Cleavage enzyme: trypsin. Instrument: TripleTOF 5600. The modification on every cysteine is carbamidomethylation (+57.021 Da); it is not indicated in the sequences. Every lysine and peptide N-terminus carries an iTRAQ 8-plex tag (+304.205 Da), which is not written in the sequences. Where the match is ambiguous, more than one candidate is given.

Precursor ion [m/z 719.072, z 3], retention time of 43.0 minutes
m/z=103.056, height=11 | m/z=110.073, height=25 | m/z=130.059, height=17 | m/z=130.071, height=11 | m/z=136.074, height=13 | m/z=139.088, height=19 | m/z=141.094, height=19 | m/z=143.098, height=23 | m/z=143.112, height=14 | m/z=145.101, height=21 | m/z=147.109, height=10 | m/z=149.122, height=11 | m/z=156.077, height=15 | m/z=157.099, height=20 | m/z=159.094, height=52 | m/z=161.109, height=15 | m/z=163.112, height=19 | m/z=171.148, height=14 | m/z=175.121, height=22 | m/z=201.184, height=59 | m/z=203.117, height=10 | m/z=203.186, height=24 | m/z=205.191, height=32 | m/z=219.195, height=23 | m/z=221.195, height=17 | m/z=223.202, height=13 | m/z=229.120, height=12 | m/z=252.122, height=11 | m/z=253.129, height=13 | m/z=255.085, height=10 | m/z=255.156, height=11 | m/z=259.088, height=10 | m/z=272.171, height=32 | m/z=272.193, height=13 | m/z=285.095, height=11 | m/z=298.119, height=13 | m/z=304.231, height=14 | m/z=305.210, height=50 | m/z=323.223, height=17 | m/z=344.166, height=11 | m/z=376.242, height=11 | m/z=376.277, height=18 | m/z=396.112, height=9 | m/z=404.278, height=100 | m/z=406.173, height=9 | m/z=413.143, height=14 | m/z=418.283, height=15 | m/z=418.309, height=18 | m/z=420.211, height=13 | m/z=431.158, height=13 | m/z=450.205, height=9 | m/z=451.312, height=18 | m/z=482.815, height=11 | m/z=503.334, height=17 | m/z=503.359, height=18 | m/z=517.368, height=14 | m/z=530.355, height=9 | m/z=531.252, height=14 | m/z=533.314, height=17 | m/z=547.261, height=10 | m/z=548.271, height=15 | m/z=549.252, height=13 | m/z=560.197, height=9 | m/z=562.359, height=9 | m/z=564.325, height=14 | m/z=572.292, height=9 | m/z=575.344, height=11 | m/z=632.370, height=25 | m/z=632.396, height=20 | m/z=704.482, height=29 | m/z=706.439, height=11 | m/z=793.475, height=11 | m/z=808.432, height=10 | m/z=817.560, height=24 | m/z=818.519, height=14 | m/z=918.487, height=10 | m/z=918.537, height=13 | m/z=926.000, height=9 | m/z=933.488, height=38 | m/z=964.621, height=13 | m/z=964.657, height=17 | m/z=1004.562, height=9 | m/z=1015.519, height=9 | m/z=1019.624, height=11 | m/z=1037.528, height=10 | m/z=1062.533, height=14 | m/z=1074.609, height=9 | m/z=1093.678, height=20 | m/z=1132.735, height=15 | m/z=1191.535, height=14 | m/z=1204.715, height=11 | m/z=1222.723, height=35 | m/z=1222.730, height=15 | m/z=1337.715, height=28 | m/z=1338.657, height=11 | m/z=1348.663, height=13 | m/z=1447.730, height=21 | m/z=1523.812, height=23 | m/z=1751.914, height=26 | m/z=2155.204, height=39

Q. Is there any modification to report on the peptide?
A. No, none.

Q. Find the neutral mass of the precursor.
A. Neutral mass: 2154.194 Da; formula: (m/z − 1.00728) × 3.

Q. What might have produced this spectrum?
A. VVEWDEEFLKPR
Match confidence: 99%

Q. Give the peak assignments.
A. 159.094 imm W, 175.121 y1, 272.171 y2, 305.210 whole tag, 404.278 b1, 413.143 int. EWD-H2O, 431.158 int. EWD, 482.815 y5 2+, 503.359 b2, 560.197 int. EWDE, 632.396 b3, 704.482 y3, 817.560 y4, 933.488 b5, 964.621 y5, 1062.533 b6, 1093.678 y6, 1204.715 y7-H2O, 1222.723 y7, 1337.715 y8, 1338.657 b8, 1523.812 y9, 1751.914 y11, 2155.204 precursor

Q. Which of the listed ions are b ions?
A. b1, b2, b3, b5, b6 and b8.